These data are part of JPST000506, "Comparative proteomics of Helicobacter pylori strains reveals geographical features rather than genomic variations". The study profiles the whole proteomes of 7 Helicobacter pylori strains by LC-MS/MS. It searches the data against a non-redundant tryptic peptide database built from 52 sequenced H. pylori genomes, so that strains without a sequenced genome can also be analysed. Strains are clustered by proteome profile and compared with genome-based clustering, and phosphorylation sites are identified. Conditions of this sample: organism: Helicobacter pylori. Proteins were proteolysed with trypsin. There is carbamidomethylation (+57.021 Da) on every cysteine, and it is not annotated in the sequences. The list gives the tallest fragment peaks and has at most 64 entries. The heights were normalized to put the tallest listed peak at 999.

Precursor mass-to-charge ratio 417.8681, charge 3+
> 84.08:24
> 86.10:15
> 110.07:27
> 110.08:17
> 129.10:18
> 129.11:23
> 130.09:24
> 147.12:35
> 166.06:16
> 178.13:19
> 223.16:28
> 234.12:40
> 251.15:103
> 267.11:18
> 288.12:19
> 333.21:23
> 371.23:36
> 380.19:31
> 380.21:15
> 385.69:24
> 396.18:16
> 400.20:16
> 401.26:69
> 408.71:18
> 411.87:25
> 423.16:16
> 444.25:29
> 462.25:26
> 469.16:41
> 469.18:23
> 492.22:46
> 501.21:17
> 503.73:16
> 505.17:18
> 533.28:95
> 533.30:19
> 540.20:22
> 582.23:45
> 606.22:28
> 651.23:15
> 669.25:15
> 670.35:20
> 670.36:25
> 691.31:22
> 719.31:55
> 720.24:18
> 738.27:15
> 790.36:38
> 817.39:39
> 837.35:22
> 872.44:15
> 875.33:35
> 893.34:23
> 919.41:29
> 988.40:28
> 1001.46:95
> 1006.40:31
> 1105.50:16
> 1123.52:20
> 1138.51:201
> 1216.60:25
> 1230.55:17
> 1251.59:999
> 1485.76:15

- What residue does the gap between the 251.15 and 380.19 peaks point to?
  The step is 129.04; glutamate (E) has residue mass 129.04 and matches it.

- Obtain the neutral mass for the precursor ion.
  Take the m/z, subtract 1.00728, multiply what remains by 3, and you get 1250.582 Da.

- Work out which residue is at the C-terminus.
  Lysine (K).

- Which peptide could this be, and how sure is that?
  LHESDHAESVK (high)

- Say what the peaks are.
  86.10 = imm. L/I | 110.07 = imm. H | 147.12 = y1 | 223.16 = a2 | 251.15 = b2 | 288.12 = internal-AES | 333.21 = y3 | 380.19 = b3 | 411.87 = precursor-H2O^3+ | 444.25 = y4-H2O | 462.25 = y4 | 492.22 = y9-H2O^2+ | 533.28 = y5 | 670.35 = y6 | 691.31 = a6 | 719.31 = b6 | 790.36 = b7 | 988.40 = b9-H2O | 1001.46 = y9 | 1006.40 = b9 | 1105.50 = b10 | 1138.51 = y10 | 1251.59 = precursor

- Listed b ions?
  b2, b3, b6, b7, b9 and b10.

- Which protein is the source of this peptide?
  Peptide methionine sulfoxide reductase MsrA/MsrB (msrAB, O25011, Helicobacter pylori), residues 78 to 88.